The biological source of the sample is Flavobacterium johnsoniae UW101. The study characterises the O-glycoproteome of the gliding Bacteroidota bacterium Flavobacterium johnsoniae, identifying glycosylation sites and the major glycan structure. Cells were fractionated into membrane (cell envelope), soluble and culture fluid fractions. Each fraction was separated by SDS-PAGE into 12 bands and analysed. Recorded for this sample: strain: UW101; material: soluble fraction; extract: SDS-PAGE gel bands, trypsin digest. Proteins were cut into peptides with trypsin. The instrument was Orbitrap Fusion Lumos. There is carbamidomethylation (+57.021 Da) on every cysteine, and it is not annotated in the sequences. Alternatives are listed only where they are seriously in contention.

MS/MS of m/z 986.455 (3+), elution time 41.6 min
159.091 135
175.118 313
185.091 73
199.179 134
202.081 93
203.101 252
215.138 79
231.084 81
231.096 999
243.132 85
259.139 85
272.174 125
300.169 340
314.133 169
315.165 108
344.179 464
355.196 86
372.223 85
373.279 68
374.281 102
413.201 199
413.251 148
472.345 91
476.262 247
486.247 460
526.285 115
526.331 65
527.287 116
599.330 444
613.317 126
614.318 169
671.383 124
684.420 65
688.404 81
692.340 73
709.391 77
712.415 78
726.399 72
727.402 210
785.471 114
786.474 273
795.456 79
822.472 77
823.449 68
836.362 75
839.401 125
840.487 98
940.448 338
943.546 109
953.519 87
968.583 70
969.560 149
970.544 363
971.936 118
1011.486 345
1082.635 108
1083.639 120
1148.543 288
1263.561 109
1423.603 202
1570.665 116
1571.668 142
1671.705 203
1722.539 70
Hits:
  TELISNLEDGTITFCDHATFTDLCR[+28.0313] [65%]
Labelled peaks: b2 at 231.10 | b3 at 344.18 | y8 at 1011.49 | y7 at 940.45 | y9 at 1148.54 | a2 at 203.10 | y3 at 476.26 | y13 at 1671.71 | y11 at 1423.60 | y12 isotope at 1571.67 | y6 at 839.40 | y16²⁺ at 971.94 | y12 at 1570.67 | b5-H2O at 526.29 | y10 at 1263.56 | ISN internal at 315.17 | y13²⁺ at 836.36 | y5 at 692.34